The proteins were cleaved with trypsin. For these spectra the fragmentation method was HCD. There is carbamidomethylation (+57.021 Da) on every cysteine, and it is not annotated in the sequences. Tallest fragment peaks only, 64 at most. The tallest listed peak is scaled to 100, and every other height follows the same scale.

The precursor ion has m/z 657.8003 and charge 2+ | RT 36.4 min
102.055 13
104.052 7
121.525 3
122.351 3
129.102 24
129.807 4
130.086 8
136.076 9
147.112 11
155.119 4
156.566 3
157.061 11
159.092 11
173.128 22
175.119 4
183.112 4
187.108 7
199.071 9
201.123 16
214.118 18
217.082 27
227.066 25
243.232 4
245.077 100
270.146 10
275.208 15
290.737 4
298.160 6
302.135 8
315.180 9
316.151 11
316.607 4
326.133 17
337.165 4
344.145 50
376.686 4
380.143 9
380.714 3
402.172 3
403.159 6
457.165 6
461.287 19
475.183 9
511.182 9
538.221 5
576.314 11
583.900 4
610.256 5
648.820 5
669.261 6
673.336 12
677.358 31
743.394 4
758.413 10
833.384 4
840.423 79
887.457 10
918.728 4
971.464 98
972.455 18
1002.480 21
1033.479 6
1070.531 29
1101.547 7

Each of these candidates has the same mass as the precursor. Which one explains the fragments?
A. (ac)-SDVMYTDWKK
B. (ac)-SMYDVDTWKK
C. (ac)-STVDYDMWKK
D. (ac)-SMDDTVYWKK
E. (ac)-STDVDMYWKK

A, namely (ac)-SDVMYTDWKK.

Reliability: 99%
Peaks accounted for: {"147.11": "y1", "275.21": "y2", "461.29": "y3", "576.31": "y4", "677.36": "y5", "840.42": "y6", "971.46": "y7", "1070.53": "y8", "245.08": "b2", "344.15": "b3", "475.18": "b4", "129.10": "y1-18", "130.09": "y1-17", "227.07": "b2-18", "326.13": "b3-18", "102.06": "a1", "217.08": "a2", "316.15": "a3", "315.18": "internal-WK", "380.14": "internal-YTD", "403.16": "internal-TDW", "511.18": "internal-MYTD", "104.05": "imm. M", "136.08": "imm. Y", "159.09": "imm. W"}